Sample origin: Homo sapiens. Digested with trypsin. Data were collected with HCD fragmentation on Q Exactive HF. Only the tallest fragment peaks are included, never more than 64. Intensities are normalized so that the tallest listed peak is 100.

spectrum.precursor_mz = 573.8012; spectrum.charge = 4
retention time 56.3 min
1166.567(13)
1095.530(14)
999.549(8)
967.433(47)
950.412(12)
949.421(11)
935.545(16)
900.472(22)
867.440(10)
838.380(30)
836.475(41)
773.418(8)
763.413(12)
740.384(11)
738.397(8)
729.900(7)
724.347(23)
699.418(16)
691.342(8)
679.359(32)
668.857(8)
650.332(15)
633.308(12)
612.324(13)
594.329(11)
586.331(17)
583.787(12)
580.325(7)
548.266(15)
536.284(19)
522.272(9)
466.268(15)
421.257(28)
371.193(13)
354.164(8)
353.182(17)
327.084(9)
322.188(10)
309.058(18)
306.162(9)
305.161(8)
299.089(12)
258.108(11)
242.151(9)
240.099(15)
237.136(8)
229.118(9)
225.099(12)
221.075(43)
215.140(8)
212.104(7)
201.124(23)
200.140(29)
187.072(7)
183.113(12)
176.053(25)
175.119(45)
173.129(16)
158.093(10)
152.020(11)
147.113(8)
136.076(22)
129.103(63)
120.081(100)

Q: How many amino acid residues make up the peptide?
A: Residue count: 20.

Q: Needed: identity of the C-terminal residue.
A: R, arginine.

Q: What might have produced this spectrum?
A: QEILQASGELSHVHIQSM(ox)LR, probability 99%

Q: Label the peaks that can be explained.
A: 175.12 -> y1; 522.27 -> y4; 650.33 -> y5; 763.41 -> y6; 900.47 -> y7; 999.55 -> y8; 668.86 -> y11++; 258.11 -> b2; 371.19 -> b3; 158.09 -> y1-NH3; 586.33 -> y5-CH4SO; 633.31 -> y5-NH3; 699.42 -> y6-CH4SO; 836.48 -> y7-CH4SO; 935.55 -> y8-CH4SO; 240.10 -> b2-H2O; 353.18 -> b3-H2O; 354.16 -> b3-NH3; 466.27 -> b4-H2O; 594.33 -> b5-H2O